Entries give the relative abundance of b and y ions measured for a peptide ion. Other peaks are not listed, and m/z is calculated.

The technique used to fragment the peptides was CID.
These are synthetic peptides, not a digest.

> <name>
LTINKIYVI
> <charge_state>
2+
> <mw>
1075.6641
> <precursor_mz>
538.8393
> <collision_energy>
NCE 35
#m/z,Height,ion
215.1390,0.248,b2
231.1703,0.502,y2
285.6841,0.007,b5++
318.2100,0.012,y5++
328.2231,0.045,b3
342.2262,0.064,b6++
375.2314,0.017,y6++
394.2336,0.175,y3
423.7578,0.210,b7++
431.7735,0.406,y7++
442.2660,0.127,b4
473.2920,1.000,b8++
482.2973,0.215,y8++
507.3177,0.303,y4
570.3610,0.092,b5
635.4127,0.103,y5
683.4450,0.342,b6
749.4556,0.407,y6
846.5084,0.999,b7
862.5397,0.729,y7
945.5768,0.821,b8
963.5873,0.068,y8
$$$$

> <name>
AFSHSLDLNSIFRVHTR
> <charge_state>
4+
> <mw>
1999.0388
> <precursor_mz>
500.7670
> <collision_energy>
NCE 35
#m/z,Height,ion
171.4362,0.005,y4+++
175.1190,0.027,y1
207.1164,0.021,y3++
219.1128,0.088,b2
222.1055,0.006,b4++
223.4699,0.005,y5+++
265.6215,0.003,b5++
272.4927,0.017,y6+++
276.1666,0.016,y2
306.1448,0.003,b3
310.1874,0.035,y7+++
322.1635,0.018,b6++
334.7012,0.017,y5++
339.1980,0.064,y8+++
379.6770,0.057,b7++
408.2354,0.492,y6++
413.2256,0.087,y3
414.9070,0.217,y10+++
436.2191,0.132,b8++
443.2037,0.054,b4
453.2494,0.079,y11+++
464.7774,0.519,y7++
490.9440,0.102,y12+++
493.2405,0.103,b9++
496.9247,0.003,b13+++
508.2934,0.482,y8++
512.2939,0.014,y4
519.9547,0.034,y13+++
529.9474,0.027,b14+++
530.2358,0.027,b5
536.7565,0.043,b10++
565.3149,0.448,y9++
565.6411,0.324,y14+++
575.6337,0.028,b15+++
594.6517,1.000,y15+++
609.3163,0.024,b16+++
621.8569,0.109,y10++
643.6745,0.249,y16+++
666.8328,0.011,b12++
668.3951,0.010,y5
679.3704,0.127,y11++
735.9124,0.021,y12++
758.3468,0.209,b7
779.4285,0.065,y13++
815.4635,0.004,y6
862.9470,0.003,b15++
871.4308,0.092,b8
891.4739,0.001,y15++
928.5475,0.001,y7
985.4738,0.012,b9
1072.5059,0.011,b10
1129.6226,0.001,y9
1185.5898,0.003,b11
1332.6583,0.001,b12
$$$$

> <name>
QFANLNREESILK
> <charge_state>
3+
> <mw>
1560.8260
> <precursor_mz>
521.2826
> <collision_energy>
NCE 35
#m/z,Height,ion
147.1128,0.009,y1
187.1441,0.008,y3++
260.1969,0.049,y2
276.1343,0.052,b2
295.1814,0.007,y5++
347.1714,0.011,b3
359.7027,0.012,y6++
373.2809,0.020,y3
437.7533,0.224,y7++
460.3130,0.131,y4
461.2143,0.041,b4
494.7747,1.000,y8++
551.3168,0.938,y9++
551.7675,0.938,b9++
574.2984,0.005,b5
589.3555,0.107,y5
595.2834,0.011,b10++
608.3383,0.440,y10++
643.8568,0.885,y11++
651.8255,0.022,b11++
688.3413,0.008,b6
708.3675,0.069,b12++
717.3910,0.081,y12++
718.3981,0.109,y6
844.4424,0.004,b7
874.4993,0.002,y7
988.5422,0.001,y8
1189.5596,0.001,b10
1286.7063,0.003,y11
$$$$

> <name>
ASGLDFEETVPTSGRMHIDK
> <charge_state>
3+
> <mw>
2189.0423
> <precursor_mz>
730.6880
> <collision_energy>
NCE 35
#m/z,Height,ion
216.0979,0.006,b3
262.1397,0.015,y2
322.1653,0.002,y5++
329.1819,0.046,b4
375.2238,0.020,y3
400.2158,0.012,y6++
428.7265,0.017,y7++
444.2089,0.067,b5
472.2426,0.018,y8++
512.2827,0.021,y4
522.7664,0.013,y9++
571.2928,0.312,y10++
591.2773,0.046,b6
620.8270,0.102,y11++
643.3232,0.065,y5
671.3508,0.156,y12++
720.3199,0.074,b7
774.3704,0.020,b15++
799.4243,0.033,y6
800.3934,0.381,y14++
839.8907,0.021,b16++
849.3625,0.029,b8
856.4458,0.034,y7
873.9276,0.511,y15++
931.4411,1.000,y16++
943.4778,0.015,y8
950.4102,0.025,b9
964.9622,0.041,b18++
987.9831,0.113,y17++
1016.4938,0.405,y18++
1044.5255,0.014,y9
1049.4786,0.029,b10
1060.0099,0.018,y19++
1141.5782,0.023,y10
1146.5314,0.009,b11
1247.5790,0.003,b12
1334.6111,0.003,b13
1341.6943,0.002,y12
1746.8479,0.001,y15
$$$$